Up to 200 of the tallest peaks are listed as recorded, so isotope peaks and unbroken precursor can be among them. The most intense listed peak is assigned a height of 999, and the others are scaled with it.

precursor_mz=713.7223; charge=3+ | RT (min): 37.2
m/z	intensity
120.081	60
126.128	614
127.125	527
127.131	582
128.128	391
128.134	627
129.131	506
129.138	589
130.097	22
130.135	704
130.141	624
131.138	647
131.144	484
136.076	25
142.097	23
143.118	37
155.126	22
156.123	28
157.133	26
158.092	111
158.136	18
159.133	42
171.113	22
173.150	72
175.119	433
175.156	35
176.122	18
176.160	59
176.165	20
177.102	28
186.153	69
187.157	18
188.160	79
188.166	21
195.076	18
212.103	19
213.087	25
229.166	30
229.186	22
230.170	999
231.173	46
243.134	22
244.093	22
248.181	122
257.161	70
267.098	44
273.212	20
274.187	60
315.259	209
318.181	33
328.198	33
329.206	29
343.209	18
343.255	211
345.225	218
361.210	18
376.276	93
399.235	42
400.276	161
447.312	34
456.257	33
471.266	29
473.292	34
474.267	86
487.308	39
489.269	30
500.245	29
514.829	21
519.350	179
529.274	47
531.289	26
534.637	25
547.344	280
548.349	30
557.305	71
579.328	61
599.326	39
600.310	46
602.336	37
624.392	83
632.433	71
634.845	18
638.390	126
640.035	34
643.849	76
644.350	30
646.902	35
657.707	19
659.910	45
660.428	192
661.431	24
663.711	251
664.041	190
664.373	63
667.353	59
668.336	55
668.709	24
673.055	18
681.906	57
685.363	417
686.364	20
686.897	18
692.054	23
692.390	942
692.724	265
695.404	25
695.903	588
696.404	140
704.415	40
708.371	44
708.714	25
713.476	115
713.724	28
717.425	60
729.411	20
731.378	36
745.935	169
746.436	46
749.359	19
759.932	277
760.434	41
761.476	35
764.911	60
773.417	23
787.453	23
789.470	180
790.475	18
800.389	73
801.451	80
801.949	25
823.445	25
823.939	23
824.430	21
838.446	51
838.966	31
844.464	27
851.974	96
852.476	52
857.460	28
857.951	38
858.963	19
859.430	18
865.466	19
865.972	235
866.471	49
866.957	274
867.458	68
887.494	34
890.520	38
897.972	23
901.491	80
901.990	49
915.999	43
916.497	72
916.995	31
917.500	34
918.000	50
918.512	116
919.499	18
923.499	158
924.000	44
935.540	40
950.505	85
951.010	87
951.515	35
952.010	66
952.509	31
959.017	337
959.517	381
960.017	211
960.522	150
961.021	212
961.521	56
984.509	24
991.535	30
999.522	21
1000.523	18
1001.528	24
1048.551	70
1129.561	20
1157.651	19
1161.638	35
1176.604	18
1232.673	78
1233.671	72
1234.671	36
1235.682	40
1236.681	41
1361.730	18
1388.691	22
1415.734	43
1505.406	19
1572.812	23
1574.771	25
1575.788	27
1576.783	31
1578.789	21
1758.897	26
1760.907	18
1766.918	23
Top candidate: [TMT6plex]-LGFLEEK[TMT6plex]DQM[Oxidation]EAVR 99%
Calculated mass: 2138.1447 Da | Precursor mass error: +0.2 ppm | Matched intensity: 64% | Taxon: Rattus norvegicus
Annotated peaks: imm. F at 120.08, reporter at 126.13, reporter at 127.13, reporter at 127.13, reporter at 128.13, reporter at 128.13, reporter at 129.13, reporter at 129.14, reporter at 130.14, reporter at 130.14, reporter at 131.14, reporter at 131.14, y1-NH3 at 158.09, y1 at 175.12, y1 isotope at 176.12, tag ion at 230.17, tag ion isotope at 231.17, y2-NH3 at 257.16, y2 at 274.19, a1 at 315.26, internal-GFL at 318.18, y3-NH3 at 328.20, b1 at 343.26, y3 at 345.23, b2 at 400.28, y4-H2O at 456.26, y4 at 474.27, a3 at 519.35, b3 at 547.34, b3 isotope at 548.35, y5-CH4SO at 557.31, internal-EK[TMT6plex]D at 602.34, a4 at 632.43, b7++ at 638.39, b4 at 660.43, b4 isotope at 661.43, y6-CH4SO at 685.36, y6-CH4SO isotope at 686.36, b8-H2O++ at 686.90, precursor-CH4SO+++ at 692.39, precursor-CH4SO+++ isotope at 692.72, b8++ at 695.90, b8++ isotope at 696.40, precursor+++ at 713.72, internal-EEK[TMT6plex]D at 731.38, y6 at 749.36, b9++ at 759.93, b9++ isotope at 760.43, a5 at 761.48, b5 at 789.47, b5 isotope at 790.48, y7-CH4SO at 800.39, a6 at 890.52, b11++ at 897.97, b6 at 918.51, y8-CH4SO at 1157.65, y10-CH4SO at 1415.73, y11-NH3 at 1575.79, y11-NH3 isotope at 1576.78

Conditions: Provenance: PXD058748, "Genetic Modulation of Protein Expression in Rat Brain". Material from Rattus norvegicus was analysed. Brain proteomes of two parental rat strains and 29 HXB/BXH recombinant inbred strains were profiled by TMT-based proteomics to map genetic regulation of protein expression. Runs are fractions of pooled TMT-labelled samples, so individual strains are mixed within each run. Sample details: material: whole brain. The protease used was trypsin. Acquisition details: instrument Orbitrap Fusion, fragmentation HCD.